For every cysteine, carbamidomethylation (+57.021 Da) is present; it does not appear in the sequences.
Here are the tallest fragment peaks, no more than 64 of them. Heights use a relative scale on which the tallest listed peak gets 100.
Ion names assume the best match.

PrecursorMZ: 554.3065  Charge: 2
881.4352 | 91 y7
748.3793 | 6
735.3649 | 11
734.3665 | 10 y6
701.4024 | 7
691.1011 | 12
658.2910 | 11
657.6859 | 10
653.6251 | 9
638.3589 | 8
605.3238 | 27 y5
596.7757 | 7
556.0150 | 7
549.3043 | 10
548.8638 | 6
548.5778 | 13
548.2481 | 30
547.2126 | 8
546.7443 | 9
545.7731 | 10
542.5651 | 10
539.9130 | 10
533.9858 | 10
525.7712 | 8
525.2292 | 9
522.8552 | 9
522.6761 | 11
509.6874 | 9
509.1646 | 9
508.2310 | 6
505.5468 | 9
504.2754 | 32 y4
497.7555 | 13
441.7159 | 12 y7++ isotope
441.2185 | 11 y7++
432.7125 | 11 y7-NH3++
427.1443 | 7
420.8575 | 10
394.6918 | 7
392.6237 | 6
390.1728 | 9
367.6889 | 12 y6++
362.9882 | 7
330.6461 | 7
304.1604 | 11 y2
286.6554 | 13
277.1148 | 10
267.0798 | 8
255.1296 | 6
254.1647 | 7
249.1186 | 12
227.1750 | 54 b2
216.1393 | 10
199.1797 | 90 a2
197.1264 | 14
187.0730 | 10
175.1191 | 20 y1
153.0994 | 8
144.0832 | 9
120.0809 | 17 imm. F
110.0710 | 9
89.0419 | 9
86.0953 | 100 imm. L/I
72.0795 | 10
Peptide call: LLFETSIER
Reliability: 99%
Theoretical neutral mass: 1106.5972 Da | Species: Haloferax mediterranei | Measured neutral mass: 1106.598 Da

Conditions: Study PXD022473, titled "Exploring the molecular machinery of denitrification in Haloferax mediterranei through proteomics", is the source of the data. Species sampled: Haloferax mediterranei ATCC 33500. Cleavage enzyme: trypsin. Method used for fragmentation: CID.